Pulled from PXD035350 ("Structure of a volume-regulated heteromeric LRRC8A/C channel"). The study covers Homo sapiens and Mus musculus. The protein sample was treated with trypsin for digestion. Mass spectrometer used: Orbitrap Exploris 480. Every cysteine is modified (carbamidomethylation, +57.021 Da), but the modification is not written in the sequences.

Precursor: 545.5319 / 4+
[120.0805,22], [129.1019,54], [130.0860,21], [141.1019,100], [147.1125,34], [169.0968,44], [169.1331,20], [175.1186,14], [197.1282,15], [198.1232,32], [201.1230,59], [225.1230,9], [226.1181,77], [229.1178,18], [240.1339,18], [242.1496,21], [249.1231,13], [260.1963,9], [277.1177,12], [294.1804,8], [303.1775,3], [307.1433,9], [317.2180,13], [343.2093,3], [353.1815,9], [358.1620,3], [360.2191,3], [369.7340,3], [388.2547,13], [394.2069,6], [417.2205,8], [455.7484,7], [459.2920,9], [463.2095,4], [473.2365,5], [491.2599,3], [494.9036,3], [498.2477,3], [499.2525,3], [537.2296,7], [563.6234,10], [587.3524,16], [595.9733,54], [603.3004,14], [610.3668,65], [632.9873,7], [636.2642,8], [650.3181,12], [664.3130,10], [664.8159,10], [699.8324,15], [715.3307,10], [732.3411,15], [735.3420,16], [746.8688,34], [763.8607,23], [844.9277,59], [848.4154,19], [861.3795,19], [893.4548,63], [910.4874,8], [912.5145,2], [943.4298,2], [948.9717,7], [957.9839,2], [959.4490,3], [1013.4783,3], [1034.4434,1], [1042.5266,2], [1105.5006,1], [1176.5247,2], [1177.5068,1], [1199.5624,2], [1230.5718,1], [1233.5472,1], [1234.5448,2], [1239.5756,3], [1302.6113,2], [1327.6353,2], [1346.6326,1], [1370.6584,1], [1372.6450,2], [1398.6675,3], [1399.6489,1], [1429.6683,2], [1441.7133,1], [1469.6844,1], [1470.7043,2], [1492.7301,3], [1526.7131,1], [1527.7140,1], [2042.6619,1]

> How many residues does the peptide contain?
Residues: 21.

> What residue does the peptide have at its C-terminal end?
Residue: lysine (K).

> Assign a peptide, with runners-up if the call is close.
- PAPQPPVPRPEHCEGAAAGLK (prob. 0.99)

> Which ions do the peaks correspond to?
y1+ 147.1125 | y2+ 260.1963 | y3+ 317.2180 | y4+ 388.2547 | y5+ 459.2920 | y7+ 587.3524 | y7++ 294.1804 | y10+ 1013.4783 | y12+ 1239.5756 | y14+ 1492.7301 | y14++ 746.8688 | y14+++ 498.2477 | y16++ 844.9277 | y16+++ 563.6234 | y17++ 893.4548 | y17+++ 595.9733 | b2+ 169.0968 | b4+ 394.2069 | b5+ 491.2599 | y1-H2O+ 129.1019 | y1-NH3+ 130.0860 | y18-NH3++ 948.9717 | a2+ 141.1019 | internal PV-CO 169.1331 | internal PV 197.1282 | internal PQ-CO 198.1232 | internal PQ 226.1181 | internal AGL 242.1496

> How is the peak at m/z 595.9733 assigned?
m/z: 595.9733 | Ion: y17+++ | Description: the last 17 residues (PPVPRPEHCEGAAAGLK), charge 3+

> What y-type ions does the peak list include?
y1, y2, y3, y4, y5, y7, y10, y12, y14, y16 and y17.

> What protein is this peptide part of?
Protein ZNRD2 (ZNRD2, O60232, Homo sapiens), residues 113 to 133.

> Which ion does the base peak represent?
For m/z 141.1019, the assignment is a2+: the first 2 residues (PA), charge 1+, minus CO.